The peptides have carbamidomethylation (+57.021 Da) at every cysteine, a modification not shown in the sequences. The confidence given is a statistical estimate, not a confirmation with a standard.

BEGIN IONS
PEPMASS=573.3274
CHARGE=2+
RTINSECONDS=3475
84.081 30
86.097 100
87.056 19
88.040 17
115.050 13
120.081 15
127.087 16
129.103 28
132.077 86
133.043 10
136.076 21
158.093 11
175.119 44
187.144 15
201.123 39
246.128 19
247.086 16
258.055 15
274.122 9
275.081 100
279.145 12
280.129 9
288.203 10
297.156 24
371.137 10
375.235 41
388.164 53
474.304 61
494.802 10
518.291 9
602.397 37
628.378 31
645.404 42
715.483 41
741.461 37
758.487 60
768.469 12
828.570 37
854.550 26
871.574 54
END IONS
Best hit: NCLLK(+43.01)VSIR
Conf.: 90%
Calculated monoisotopic mass: 1144.6387 Da
Precursor mass error: +1.4 ppm
Cleavages seen: 7 of 8
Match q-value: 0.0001
Species: Dreissena polymorpha
Observed mass: 1144.640 Da
Peak identities: 175.119 -> y1 | 288.203 -> y2 | 375.235 -> y3 | 474.304 -> y4 | 645.404 -> y5 | 758.487 -> y6 | 871.574 -> y7 | 275.081 -> b2 | 388.164 -> b3 | 158.093 -> y1-NH3 | 628.378 -> y5-NH3 | 741.461 -> y6-NH3 | 854.550 -> y7-NH3 | 258.055 -> b2-NH3 | 371.137 -> b3-NH3 | 87.056 -> a1 | 247.086 -> a2 | 201.123 -> internal SI | 246.128 -> internal CL-CO | 274.122 -> internal CL | 86.097 -> imm L/I | 133.043 -> imm C(cam)

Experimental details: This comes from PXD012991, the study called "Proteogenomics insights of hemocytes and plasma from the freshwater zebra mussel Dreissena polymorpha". Sample source (organism): Dreissena polymorpha. Proteins were digested with trypsin. Mass spectrometer: Q Exactive.